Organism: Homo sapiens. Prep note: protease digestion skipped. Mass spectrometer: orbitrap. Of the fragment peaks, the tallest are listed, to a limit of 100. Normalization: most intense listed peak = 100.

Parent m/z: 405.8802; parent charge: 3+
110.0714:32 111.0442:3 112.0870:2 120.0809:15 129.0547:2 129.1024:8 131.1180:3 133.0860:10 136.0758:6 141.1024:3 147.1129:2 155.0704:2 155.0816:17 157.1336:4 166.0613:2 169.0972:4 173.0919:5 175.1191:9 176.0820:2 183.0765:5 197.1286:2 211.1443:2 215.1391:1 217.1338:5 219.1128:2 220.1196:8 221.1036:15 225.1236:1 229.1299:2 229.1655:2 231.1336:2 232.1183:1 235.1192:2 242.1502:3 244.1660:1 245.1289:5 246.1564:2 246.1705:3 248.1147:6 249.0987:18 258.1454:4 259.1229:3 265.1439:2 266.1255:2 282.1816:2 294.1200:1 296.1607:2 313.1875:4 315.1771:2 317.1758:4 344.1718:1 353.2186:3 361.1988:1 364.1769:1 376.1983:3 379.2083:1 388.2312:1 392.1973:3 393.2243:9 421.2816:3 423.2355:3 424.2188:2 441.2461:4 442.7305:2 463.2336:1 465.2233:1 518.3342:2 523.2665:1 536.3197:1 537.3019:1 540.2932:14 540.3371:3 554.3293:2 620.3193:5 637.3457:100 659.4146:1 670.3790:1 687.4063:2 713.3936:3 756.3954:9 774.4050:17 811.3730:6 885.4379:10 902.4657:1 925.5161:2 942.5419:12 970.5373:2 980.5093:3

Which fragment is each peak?
y1+ (175.12); y2+ (246.16); y3+ (393.22); y4+ (540.29); y5+ (637.35); y6+ (774.41); y7+ (902.47); y2-NH3+ (229.13); y3-NH3+ (376.20); y4-NH3+ (523.27); y5-NH3+ (620.32); y7-NH3+ (885.44); b2-H2O+ (183.08); b3-H2O+ (296.16); b4-H2O+ (424.22); a2+ (173.09); internal-PF-CO (217.13); internal-FA (219.11); internal-HP (235.12); internal-LQ (242.15); internal-PF (245.13); internal-QH (266.13); internal-ALQ (313.19); internal-LQH (379.21); internal-PFF (392.20); internal-PFFA (463.23); imm H (110.07); imm R-NH3 (112.09); imm F (120.08)

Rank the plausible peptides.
{"EALQHPFFAR": "near certain"}